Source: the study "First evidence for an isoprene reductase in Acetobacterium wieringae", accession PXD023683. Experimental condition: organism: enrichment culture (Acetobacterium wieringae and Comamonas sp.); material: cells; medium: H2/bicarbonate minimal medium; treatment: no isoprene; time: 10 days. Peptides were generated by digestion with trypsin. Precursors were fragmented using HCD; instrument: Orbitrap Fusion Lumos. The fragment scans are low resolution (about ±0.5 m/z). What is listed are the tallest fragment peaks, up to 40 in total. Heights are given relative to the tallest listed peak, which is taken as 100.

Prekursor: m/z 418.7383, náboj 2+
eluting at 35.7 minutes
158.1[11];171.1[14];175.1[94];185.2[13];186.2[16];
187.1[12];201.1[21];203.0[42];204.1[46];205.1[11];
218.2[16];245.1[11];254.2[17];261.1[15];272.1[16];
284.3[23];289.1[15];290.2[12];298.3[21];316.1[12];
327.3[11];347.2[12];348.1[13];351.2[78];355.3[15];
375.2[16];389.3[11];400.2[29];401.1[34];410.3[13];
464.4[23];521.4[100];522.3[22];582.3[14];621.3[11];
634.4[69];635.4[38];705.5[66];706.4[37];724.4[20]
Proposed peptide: MAIGLFGK
Match confidence: very high
Could also be: none in contention
PTMs: none | Calculated mass: 835.4626 Da | Share of listed intensity explained: 63% | Order taken from the database: G7-K8
Ion assignments:
158.1[11] "?";171.1[14] "?";175.1[94] "a2";185.2[13] "b2-H2O";186.2[16] "y2-H2O";
187.1[12] "?";201.1[21] "?";203.0[42] "b2";204.1[46] "y2";205.1[11] "?";
218.2[16] "?";245.1[11] "?";254.2[17] "?";261.1[15] "?";272.1[16] "?";
284.3[23] "?";289.1[15] "?";290.2[12] "?";298.3[21] "b3-H2O";316.1[12] "b3";
327.3[11] "?";347.2[12] "?";348.1[13] "?";351.2[78] "y3";355.3[15] "?";
375.2[16] "?";389.3[11] "?";400.2[29] "?";401.1[34] "?";410.3[13] "?";
464.4[23] "y4";521.4[100] "y5";522.3[22] "y5 13C";582.3[14] "?";621.3[11] "?";
634.4[69] "y6";635.4[38] "y6 13C";705.5[66] "y7";706.4[37] "y7 13C";724.4[20] "?"